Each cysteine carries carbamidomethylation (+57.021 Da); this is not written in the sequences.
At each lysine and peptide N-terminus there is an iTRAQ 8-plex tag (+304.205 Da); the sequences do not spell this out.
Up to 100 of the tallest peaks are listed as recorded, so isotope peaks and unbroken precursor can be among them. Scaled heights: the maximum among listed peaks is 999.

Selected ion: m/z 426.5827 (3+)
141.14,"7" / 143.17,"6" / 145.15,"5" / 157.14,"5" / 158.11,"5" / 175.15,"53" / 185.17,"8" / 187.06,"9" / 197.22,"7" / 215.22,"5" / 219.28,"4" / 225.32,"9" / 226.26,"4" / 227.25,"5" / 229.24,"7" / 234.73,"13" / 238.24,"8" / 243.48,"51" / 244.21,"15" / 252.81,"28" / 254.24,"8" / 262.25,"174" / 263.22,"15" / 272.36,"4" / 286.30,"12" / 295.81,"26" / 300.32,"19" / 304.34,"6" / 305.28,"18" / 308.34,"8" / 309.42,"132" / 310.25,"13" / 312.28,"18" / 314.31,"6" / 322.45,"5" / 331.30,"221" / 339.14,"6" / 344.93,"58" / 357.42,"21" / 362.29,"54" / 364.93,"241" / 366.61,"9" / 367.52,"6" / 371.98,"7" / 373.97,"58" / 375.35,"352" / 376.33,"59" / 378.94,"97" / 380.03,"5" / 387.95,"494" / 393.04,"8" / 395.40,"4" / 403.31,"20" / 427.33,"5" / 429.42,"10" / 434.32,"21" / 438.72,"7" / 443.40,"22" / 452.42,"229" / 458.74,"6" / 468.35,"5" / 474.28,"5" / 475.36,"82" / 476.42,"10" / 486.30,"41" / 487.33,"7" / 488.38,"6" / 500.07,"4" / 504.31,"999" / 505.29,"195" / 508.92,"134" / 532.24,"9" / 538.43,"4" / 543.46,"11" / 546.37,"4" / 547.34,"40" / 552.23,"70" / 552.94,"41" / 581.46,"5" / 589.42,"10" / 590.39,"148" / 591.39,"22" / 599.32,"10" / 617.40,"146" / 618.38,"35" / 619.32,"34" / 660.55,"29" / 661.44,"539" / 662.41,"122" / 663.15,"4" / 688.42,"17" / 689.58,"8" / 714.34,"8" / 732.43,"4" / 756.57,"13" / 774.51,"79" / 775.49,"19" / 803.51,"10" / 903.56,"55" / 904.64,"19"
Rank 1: GLDAIELSR (high)
Mods: only the fixed ones | Elemental formula: C48[13C]7H96N15[15N]O18 | Theoretical neutral mass: 1276.7294 Da | Mass error: -2.4 ppm | Source protein: Leucine-rich PPR motif-containing protein, mitochondrial (Lrpprc, Q5SGE0) | Protein positions: 1166-1174 | Order not fixed by the main ion series: none
Identified fragments: 504.31 [y4], 661.44 [b4], 387.95 [b5++], 375.35 [y3], 452.42 [b6++], 331.30 [b4++], 505.29 [y4 13C], 262.25 [y2], 590.39 [b3], 617.40 [y5], 508.92 [b7++], 309.42 [y5++], 662.41 [b4 13C], 378.94 [b5-H2O++], 475.36 [b2], 774.51 [b5], 376.33 [y3 13C], 344.93 [y6++], 903.56 [b6], 362.29 [b1], 175.15 [y1], 486.30 [y4-H2O], 618.38 [y5 13C], 252.81 [y4++], 443.40 [b6-H2O++], 591.39 [b3 13C], 904.64 [b6 13C], 775.49 [b5 13C], 476.42 [b2 13C], 487.33 [y4-H2O 13C]

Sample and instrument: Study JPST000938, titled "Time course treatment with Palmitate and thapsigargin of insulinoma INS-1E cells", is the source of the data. Sampled organism(s): Rattus rattus. Conditions of this sample: material: INS-1E insulinoma cells; strain: INS-1E. The protease used was trypsin. The fragmentation method was CID, and the measurements were made on LTQ Orbitrap Velos. Fragment m/z values are accurate only to about 0.5.